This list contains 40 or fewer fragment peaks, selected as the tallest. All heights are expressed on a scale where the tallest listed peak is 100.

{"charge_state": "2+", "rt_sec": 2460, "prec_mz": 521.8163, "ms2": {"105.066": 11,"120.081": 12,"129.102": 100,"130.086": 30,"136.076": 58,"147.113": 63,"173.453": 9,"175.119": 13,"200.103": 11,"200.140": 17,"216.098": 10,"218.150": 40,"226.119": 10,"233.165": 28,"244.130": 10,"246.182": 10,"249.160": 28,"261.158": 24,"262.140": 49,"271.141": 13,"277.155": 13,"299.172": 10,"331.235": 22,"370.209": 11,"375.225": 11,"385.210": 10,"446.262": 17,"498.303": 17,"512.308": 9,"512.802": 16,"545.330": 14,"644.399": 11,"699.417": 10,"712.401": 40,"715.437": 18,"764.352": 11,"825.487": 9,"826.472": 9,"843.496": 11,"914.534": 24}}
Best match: KAQAVVDIAK - confident
Mods: none
Chemical formula: C46H83N13O14
Calculated mass: 1041.6182 Da
Backbone bonds with an ion: 9 of 9
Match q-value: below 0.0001
Source protein: ABC transporter, substrate-binding protein (HMPREF0397_1683, D5REP8)
Protein positions: 92-101
Protein's organism: Fusobacterium nucleatum
Neutral mass: 1041.618 Da
Identified fragments: 147.113 [y1 +K] | 218.150 [y2 +A] | 331.235 [y3 +I] | 446.262 [y4 +D] | 545.330 [y5 +V] | 644.399 [y6 +V] | 715.437 [y7 +A] | 843.496 [y8 +Q] | 914.534 [y9 +A] | 200.140 [b2 +KA] | 498.303 [b5 +QAV] | 712.401 [b7 +VD] | 825.487 [b8 +I] | 129.102 [y1-H2O] | 130.086 [y1-NH3] | 826.472 [y8-NH3] | 200.103 [internal AQ] | 271.141 [internal AQA] | 299.172 [internal QAV] | 370.209 [internal AQAV] | 385.210 [internal AVVD]

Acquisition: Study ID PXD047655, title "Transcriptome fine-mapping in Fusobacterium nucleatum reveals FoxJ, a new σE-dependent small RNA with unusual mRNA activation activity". The sample derives from Fusobacterium nucleatum subsp. nucleatum ATCC 23726. Recorded for this sample: strain: ATCC 23726; material: cells; genome: NZ_CP028109.1. Enzyme used for proteolysis: trypsin. Fragmentation: HCD; instrument: Orbitrap Fusion.